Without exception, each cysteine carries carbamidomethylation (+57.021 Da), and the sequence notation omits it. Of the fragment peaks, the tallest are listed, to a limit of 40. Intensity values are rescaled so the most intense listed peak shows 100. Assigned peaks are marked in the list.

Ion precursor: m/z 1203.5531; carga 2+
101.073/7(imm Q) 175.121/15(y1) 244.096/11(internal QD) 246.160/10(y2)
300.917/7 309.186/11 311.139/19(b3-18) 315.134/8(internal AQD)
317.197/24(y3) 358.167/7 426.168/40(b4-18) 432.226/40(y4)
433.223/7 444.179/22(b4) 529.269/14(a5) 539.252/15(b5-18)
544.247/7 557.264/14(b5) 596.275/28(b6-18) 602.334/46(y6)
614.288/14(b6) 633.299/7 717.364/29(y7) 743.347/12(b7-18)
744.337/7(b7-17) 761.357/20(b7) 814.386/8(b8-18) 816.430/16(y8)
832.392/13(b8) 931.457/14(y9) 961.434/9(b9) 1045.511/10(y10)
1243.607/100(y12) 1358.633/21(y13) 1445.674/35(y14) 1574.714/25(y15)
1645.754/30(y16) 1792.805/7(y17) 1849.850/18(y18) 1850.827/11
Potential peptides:
1) EAQDLGFAESDPTNDVDGIDAAR, 99%
Modified residues: none
Molecular formula: C99H152N28O42
Monoisotopic mass: 2405.0619 Da
Explained intensity: 92%
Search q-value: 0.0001
Neutral mass: 2405.092 Da

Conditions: The sample: material: bacterial cells; medium: meat simulation medium; time: exponential growth phase. Protease used: trypsin. Instrument used: Q Exactive HF-X. Fragmentation used: HCD.